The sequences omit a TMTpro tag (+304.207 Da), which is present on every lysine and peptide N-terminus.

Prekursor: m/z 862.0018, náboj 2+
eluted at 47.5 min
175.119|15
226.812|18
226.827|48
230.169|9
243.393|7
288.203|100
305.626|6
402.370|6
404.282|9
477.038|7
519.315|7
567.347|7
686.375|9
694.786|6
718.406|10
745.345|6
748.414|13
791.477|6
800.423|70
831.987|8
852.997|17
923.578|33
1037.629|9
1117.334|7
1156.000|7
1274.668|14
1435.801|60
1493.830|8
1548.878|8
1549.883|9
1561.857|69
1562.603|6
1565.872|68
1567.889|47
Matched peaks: 175.119 = y1 | 288.203 = y2 | 686.375 = y6 | 800.423 = y7 | 923.578 = b3 | 1037.629 = b4 | 1435.801 = b8 | 718.406 = b8^2+ | 1548.878 = b9 | 852.997 = p-H2O^2+ | 1549.883 = b9 13C
Best match: AKDNPVSDIR (90%)
Mods: only the fixed ones; Bonds covered: 4 of 9; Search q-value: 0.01; Protein: Biotin--synthetase (birA, Q6MJL2); Observed mass: 1721.989 Da; Order taken from the database: A1-D3, P5-D8

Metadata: The sample was prepared from Bdellovibrio bacteriovorus HD100. The proteins had been digested by trypsin. Recorded on Orbitrap Fusion Lumos.